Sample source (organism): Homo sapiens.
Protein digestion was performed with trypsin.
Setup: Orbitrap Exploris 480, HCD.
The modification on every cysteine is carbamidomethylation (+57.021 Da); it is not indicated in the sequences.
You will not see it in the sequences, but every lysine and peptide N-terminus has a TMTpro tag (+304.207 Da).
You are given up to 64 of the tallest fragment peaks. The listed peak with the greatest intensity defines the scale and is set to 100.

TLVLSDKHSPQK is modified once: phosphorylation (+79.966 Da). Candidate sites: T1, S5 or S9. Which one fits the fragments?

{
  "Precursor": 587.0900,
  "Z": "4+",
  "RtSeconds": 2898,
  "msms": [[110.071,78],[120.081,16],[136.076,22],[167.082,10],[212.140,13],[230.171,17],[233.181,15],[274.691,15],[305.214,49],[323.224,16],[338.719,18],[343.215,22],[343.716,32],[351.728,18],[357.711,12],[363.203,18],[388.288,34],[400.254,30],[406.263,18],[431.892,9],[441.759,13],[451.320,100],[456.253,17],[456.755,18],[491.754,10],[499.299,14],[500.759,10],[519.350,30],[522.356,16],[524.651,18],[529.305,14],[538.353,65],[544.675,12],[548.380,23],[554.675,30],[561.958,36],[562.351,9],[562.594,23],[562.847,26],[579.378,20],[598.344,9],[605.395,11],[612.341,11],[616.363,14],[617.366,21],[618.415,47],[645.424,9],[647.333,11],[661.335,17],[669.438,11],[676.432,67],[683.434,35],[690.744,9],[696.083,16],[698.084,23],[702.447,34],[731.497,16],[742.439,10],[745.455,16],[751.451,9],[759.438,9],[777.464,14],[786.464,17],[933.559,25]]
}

So it is S9: TLVLSDKHS(+79.97)PQK. The ions b7²⁺ at 683.434 and b6 at 933.559 fit S9 and not S5. Take b2 at 519.350, b3 at 618.415 and b7²⁺ at 683.434: this evidence fits S9 and not T1.

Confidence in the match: firm
Peak labels:
m/z 110.071: imm(H)
m/z 305.214: tag ion
m/z 338.719: y3²⁺
m/z 406.263: b1
m/z 441.759: y5-H3PO4²⁺
m/z 451.320: y1
m/z 519.350: b2
m/z 562.351: y2-NH3
m/z 562.594: precursor-H3PO4⁴⁺
m/z 562.847: precursor-H3PO4⁴⁺+i
m/z 579.378: y2
m/z 618.415: b3
m/z 676.432: y3
m/z 683.434: b7²⁺
m/z 731.497: b4
m/z 745.455: y4-H3PO4
m/z 933.559: b6